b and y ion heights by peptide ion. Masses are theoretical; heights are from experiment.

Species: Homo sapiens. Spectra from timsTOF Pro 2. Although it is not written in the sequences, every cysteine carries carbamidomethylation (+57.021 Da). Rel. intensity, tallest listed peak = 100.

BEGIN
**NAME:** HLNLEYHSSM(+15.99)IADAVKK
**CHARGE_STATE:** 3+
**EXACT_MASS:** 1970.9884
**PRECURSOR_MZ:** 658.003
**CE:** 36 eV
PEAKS
* 223.160	31 = y_4++
* 251.150	52 = b_2
* 275.208	50 = y_2
* 374.276	42 = y_3
* 445.313	63 = y_4
* 454.225	48 = b_7++
* 478.277	39 = b_4
* 489.768	27 = y_9++
* 497.741	43 = b_8++
* 541.257	46 = b_9++
* 601.814	40 = y_11++
* 607.320	84 = b_5
* 614.774	40 = b_10++
* 631.377	34 = y_6
* 671.316	34 = b_11++
* 683.345	41 = y_12++
* 706.835	52 = b_12++
* 744.461	59 = y_7
* 764.348	30 = b_13++
* 770.383	100 = b_6
* 799.867	35 = b_14++
* 804.409	29 = y_14++
* 861.430	77 = y_15++
* 891.497	31 = y_8
* 907.442	45 = b_7
* 913.449	19 = b_16++
* 917.972	32 = y_16++
* 978.529	16 = y_9
* 994.474	5 = b_8
* 1065.561	17 = y_10
* 1081.506	30 = b_9
* 1202.620	28 = y_11
* 1341.626	39 = b_11
* 1527.690	19 = b_13
* 1598.727	17 = b_14
END

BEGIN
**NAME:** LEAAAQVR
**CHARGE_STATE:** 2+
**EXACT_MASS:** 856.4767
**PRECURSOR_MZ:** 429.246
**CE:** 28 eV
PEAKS
* 243.134	22 = b_2
* 274.187	26 = y_2
* 314.171	31 = b_3
* 385.208	11 = b_4
* 402.246	20 = y_3
* 456.245	11 = b_5
* 473.283	17 = y_4
* 544.320	72 = y_5
* 615.357	100 = y_6
* 744.400	59 = y_7
END

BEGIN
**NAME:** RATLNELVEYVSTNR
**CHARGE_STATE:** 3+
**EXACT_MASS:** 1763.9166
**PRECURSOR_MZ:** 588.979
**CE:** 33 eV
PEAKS
* 329.193	49 = b_3
* 343.185	76 = b_6++
* 390.210	58 = y_3
* 442.277	56 = b_4
* 477.242	33 = y_4
* 556.320	67 = b_5
* 576.310	51 = y_5
* 685.363	91 = b_6
* 739.373	57 = y_6
* 798.447	66 = b_7
* 868.416	100 = y_7
* 897.515	38 = b_8
* 967.484	38 = y_8
* 1026.558	40 = b_9
* 1189.621	27 = b_10
END

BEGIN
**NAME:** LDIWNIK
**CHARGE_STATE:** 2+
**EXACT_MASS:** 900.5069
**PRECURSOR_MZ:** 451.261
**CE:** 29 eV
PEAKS
* 374.240	96 = y_3
* 560.319	100 = y_4
* 642.325	56 = b_5
* 673.403	57 = y_5
* 788.430	72 = y_6
END

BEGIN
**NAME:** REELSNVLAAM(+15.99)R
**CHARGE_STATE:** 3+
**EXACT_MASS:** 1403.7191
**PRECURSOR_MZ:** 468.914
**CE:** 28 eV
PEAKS
* 393.191	38 = y_3
* 414.714	14 = b_7++
* 415.194	36 = b_3
* 464.229	44 = y_4
* 528.278	38 = b_4
* 560.295	18 = y_10++
* 577.313	42 = y_5
* 615.310	27 = b_5
* 676.381	40 = y_6
* 729.353	100 = b_6
* 790.424	18 = y_7
* 828.421	65 = b_7
* 877.456	33 = y_8
* 941.505	14 = b_8
END

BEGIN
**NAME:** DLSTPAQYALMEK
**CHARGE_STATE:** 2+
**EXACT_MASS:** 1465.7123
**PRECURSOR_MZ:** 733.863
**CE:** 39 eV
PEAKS
* 520.280	51 = y_4
* 591.317	51 = y_5
* 754.380	44 = y_6
* 882.439	54 = y_7
* 953.476	54 = y_8
* 1050.529	100 = y_9
* 1060.531	57 = b_10
* 1151.577	38 = y_10
* 1238.609	21 = y_11
END

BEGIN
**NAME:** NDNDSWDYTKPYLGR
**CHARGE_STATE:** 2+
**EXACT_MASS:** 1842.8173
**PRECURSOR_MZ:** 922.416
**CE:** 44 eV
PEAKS
* 546.179	37 = b_5
* 605.341	100 = y_5
* 834.483	33 = y_7
* 1112.573	40 = y_9
* 1500.712	15 = y_12
END

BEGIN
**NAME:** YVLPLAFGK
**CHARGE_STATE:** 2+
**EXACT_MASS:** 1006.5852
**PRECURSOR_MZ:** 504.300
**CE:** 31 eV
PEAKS
* 204.134	71 = y_2
* 351.203	61 = y_3
* 422.240	89 = y_4
* 632.377	100 = y_6
* 745.461	48 = y_7
END